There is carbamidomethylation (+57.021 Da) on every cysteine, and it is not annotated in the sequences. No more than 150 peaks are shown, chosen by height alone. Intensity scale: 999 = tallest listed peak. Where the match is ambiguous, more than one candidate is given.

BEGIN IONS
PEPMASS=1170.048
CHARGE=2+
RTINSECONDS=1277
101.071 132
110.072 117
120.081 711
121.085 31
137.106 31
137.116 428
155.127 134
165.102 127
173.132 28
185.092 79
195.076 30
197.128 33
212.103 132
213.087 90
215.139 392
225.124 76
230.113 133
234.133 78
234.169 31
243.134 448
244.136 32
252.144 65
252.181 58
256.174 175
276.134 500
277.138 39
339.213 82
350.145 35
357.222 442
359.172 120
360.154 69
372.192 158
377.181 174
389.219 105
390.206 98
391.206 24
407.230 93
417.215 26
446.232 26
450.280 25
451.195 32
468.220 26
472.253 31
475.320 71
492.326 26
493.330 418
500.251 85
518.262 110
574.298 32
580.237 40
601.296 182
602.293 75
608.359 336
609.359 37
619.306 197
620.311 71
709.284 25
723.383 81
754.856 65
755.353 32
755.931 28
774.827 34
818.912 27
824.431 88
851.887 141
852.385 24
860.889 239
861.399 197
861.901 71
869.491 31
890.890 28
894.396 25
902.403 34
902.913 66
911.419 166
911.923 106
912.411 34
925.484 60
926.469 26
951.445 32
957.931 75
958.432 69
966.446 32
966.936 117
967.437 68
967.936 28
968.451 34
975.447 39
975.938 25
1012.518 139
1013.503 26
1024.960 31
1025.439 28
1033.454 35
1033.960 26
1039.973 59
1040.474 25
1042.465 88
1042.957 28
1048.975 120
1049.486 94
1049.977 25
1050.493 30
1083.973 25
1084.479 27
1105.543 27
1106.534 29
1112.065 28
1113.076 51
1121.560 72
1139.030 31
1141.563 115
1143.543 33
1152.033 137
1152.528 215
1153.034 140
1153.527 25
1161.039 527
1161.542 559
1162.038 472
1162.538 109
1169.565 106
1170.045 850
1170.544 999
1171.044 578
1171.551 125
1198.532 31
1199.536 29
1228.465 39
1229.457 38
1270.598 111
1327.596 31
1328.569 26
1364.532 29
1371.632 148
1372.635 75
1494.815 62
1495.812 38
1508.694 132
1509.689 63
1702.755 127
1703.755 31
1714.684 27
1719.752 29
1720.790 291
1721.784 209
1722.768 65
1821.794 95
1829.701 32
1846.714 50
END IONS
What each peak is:
155.127  y1
256.174  y2
357.222  y3
493.330  y4
608.359  y5
723.383  y6
824.431  y7
925.484  y8
1012.518  y9
1141.563  y10
1270.598  y11
1371.632  y12
1508.694  y13
754.856  y13++
1720.790  y15
860.889  y15++
911.419  y16++
975.447  y17++
1048.975  y18++
1105.543  y19++
243.134  b2
390.206  b3
518.262  b4
619.306  b5
1198.532  b10
1327.596  b11
1042.465  b18++
137.116  y1-H2O
339.213  y3-H2O
475.320  y4-H2O
1702.755  y15-H2O
851.887  y15-H2O++
902.403  y16-H2O++
902.913  y16-NH3++
966.446  y17-H2O++
966.936  y17-NH3++
1039.973  y18-H2O++
225.124  b2-H2O
372.192  b3-H2O
500.251  b4-H2O
601.296  b5-H2O
1714.684  b15-NH3
1829.701  b16-NH3
1033.454  b18-H2O++
1083.973  b19-H2O++
215.139  a2
1170.544  a10
1161.039  p-H2O++
1170.045  p++
185.092  internal PD-CO
212.103  internal QT-H2O
213.087  internal PD
230.113  internal QT
252.144  internal DK[Label:13C(6)15N(2)]
276.134  internal FQ
350.145  internal PDH
359.172  internal FQT-H2O
377.181  internal FQT
389.219  internal LFQ
451.195  internal TPDH
468.220  internal TDDK[Label:13C(6)15N(2)]
580.237  internal PDHTE
101.071  immonium Q
110.072  immonium H
120.081  immonium F
121.085  immonium F M+1
244.136  b2 M+1
277.138  internal FQ M+1
391.206  b3 M+1
609.359  y5 M+1
620.311  b5 M+1
755.353  y13++ M+1
852.385  y15-H2O++ M+1
911.923  y16++ M+1
967.437  y17-NH3++ M+1
967.936  y17-NH3++ M+2
1033.960  b18-H2O++ M+1
1040.474  y18-H2O++ M+1
1049.486  y18++ M+1
1084.479  b19-H2O++ M+1
1161.542  p-H2O++ M+1
1162.038  p-H2O++ M+2
1162.538  p-H2O++ M+3
1171.551  a10 M+1
1199.536  b10 M+1
1372.635  y12 M+1
1509.689  y13 M+1
1703.755  y15-H2O M+1
1721.784  y15 M+1
Likeliest peptide: ELFQTPDHTEESTTDDK[Label:13C(6)15N(2)]TTK[Label:13C(6)15N(2)]
ID confidence: 0.99
Not ruled out: none
PTMs: a heavy SILAC label on K17 and a heavy SILAC label on K20; Formula: C85[13C]12H151N21[15N]4O41; Taxon: Homo sapiens; Neutral mass: 2338.081 Da; Order not shown by the fragments: P6-D7

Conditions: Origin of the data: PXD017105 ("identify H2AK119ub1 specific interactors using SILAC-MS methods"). The sample was obtained from Homo sapiens. The study seeks nuclear proteins that bind specifically to nucleosomes carrying H2A lysine 119 monoubiquitination. Immobilised unmodified H2A or H2AK119ub1 mononucleosomes were incubated with SILAC light or heavy 293T nuclear extracts, and the pull-downs were combined and analysed in forward and label-swapped reverse experiments, each in duplicate. Digested with trypsin. For these measurements the instrument was Q Exactive and fragmentation was done by HCD.